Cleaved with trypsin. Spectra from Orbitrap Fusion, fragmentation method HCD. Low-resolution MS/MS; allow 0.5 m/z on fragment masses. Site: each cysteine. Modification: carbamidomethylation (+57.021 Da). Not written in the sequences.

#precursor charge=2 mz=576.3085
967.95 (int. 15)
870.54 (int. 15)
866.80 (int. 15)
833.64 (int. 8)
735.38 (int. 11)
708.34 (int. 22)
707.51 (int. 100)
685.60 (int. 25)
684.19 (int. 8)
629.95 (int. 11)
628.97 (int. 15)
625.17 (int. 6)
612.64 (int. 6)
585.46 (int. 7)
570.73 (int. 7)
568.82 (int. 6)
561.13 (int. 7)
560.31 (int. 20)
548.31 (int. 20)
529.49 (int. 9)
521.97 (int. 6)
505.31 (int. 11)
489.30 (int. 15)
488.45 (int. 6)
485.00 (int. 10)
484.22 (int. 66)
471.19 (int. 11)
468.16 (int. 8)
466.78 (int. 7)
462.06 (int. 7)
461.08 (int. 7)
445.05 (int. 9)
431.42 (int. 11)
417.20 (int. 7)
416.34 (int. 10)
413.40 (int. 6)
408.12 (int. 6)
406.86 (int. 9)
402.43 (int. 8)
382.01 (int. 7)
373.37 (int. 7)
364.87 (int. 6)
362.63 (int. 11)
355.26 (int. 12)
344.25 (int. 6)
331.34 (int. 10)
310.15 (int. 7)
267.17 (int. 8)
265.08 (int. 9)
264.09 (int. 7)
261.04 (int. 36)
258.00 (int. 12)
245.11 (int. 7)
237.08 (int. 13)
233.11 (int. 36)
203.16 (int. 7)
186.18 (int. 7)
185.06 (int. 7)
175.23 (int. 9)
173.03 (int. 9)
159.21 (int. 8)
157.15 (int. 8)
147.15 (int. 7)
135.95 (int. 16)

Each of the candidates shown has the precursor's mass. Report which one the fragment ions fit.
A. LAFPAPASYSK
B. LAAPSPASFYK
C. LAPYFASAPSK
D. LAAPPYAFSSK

Choice C, LAPYFASAPSK. How many b and y ions does each candidate match? 5 for A, 5 for B, 12 for C and 6 for D.

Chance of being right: 0.99
Ions assigned:
m/z 135.95: imm(Y)
m/z 147.15: y1
m/z 157.15: a2
m/z 185.06: b2
m/z 331.34: y3
m/z 402.43: y4
m/z 484.22: y9++
m/z 489.30: y5
m/z 560.31: y6
m/z 561.13: y6 iso1
m/z 707.51: y7
m/z 708.34: y7 iso1
m/z 870.54: y8